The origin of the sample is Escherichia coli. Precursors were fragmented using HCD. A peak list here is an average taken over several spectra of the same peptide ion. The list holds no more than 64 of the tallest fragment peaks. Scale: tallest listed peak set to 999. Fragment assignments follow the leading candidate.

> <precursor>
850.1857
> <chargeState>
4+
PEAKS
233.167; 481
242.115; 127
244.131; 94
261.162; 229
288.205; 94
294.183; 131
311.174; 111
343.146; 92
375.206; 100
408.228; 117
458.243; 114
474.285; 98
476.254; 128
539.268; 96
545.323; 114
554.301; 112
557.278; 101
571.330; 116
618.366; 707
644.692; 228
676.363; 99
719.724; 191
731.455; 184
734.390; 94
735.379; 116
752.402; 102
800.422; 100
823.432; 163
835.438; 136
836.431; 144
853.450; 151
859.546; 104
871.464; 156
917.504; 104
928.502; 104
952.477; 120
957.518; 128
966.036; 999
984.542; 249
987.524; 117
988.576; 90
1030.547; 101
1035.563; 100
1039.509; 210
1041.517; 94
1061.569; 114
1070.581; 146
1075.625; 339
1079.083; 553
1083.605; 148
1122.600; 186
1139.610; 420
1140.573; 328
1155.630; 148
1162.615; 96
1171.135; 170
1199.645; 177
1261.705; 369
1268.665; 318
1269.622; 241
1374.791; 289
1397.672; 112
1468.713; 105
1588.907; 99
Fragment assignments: y2+ 294.183 | y3+ 408.228 | y5+ 618.366 | y6+ 731.455 | y7+ 859.546 | y9+ 1075.625 | y10+ 1261.705 | y11+ 1374.791 | y13+ 1588.907 | y15++ 917.504 | y16++ 966.036 | y17++ 1030.547 | y18++ 1079.083 | y18+++ 719.724 | y19++ 1122.600 | y20++ 1171.135 | y21++ 1199.645 | b2+ 261.162 | b3+ 375.206 | b4+ 476.254 | b6+ 752.402 | b7+ 853.450 | y16-NH3++ 957.518 | y20-NH3++ 1162.615 | b4-H2O+ 458.243 | b5-H2O+ 571.330 | b6-H2O+ 734.390 | b6-NH3+ 735.379 | b7-H2O+ 835.438 | b7-NH3+ 836.431 | b9-H2O+ 1039.509 | a2+ 233.167 | internal GPS 242.115 | internal PNM 343.146 | internal PNMTI 557.278
Rank 1: FLNTLYTM(ox)GPSPEPNMTILWSEKLPLNFK
Conf.: 99%
Mods: oxidation on M8
Chemical formula: C158H241N35O44S2
Calculated monoisotopic mass: 3396.7138 Da
Cleavages seen: 21 of 28
Protein: Formate acetyltransferase 1 (pflB, P09373)
Protein positions: 357-385
Species: Escherichia coli
Order not fixed by the main ion series: F1-L2, L5-Y6, N15-M16, T17-I18, S21-E22, P25-L26, F28-K29